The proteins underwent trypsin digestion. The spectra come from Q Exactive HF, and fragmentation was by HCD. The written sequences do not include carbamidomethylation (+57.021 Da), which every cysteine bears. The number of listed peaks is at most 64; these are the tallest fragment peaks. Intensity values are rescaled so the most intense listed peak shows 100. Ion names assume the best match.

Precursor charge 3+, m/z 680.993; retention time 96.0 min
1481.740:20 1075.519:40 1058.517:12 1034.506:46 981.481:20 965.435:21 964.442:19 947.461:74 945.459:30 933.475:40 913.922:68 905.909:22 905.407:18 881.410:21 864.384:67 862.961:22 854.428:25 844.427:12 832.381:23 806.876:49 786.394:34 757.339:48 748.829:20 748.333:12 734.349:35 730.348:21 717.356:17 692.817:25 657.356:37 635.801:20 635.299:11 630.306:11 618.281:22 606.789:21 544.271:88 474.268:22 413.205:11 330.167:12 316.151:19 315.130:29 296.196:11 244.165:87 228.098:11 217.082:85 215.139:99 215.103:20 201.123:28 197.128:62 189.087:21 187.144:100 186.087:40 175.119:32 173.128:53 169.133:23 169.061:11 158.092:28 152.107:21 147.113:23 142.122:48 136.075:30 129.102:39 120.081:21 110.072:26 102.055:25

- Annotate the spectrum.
  175.119 y1; 474.268 y4; 734.349 y6; 947.461 y9; 1075.519 y10; 606.789 y11++; 635.299 y12++; 692.817 y13++; 757.339 y14++; 806.876 y15++; 864.384 y16++; 913.922 y17++; 964.442 y18++; 215.139 b2; 905.407 b17++; 158.092 y1-NH3; 748.333 y14-H2O++; 748.829 y14-NH3++; 197.128 b2-H2O; 296.196 b3-H2O; 187.144 a2; 173.128 internal TV-CO; 186.087 internal QG; 201.123 internal TV; 215.103 internal VD; 316.151 internal TVD; 102.055 imm. E; 110.072 imm. H; 905.909 b17++ 13C

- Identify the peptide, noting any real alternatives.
  LTVDVEDGHQGGVMEELGR
P(correct): 99%

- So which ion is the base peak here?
  Peak at m/z 187.144, assigned a2: the first 2 residues (LT), charge 1+, minus CO.

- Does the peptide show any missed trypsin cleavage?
  None.